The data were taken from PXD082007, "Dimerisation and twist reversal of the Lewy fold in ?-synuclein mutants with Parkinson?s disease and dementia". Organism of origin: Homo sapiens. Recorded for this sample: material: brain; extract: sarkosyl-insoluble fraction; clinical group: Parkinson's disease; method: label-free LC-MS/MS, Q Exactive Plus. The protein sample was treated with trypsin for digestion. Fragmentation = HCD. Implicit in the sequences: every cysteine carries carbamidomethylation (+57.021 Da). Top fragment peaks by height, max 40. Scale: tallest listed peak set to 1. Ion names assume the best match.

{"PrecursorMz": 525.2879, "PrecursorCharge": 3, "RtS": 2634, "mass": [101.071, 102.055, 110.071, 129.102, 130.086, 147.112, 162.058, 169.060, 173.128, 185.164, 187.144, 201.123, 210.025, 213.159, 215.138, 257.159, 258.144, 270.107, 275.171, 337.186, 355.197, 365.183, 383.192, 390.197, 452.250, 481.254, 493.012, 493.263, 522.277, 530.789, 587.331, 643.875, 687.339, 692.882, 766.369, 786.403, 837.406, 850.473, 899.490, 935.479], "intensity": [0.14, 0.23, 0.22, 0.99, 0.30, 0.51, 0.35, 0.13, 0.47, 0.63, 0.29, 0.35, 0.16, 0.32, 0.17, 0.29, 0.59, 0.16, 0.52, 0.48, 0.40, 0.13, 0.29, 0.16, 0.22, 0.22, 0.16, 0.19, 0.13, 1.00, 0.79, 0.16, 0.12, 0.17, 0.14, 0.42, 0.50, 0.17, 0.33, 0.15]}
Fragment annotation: 147.112 y1; 275.171 y2; 390.197 y3; 481.254 y8++; 530.789 y9++; 587.331 y10++; 643.875 y11++; 129.102 y1-H2O; 130.086 y1-NH3; 257.159 y2-H2O; 258.144 y2-NH3; 522.277 y9-NH3++; 169.060 b2-H2O; 270.107 b3-H2O; 383.192 b4-H2O; 102.055 a1; 101.071 immonium Q
Peptide call: EGTLIVRQSTVDQK - 99%
Modified residues: none
Formula: C66H116N20O24
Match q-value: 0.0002
Neutral mass: 1572.842 Da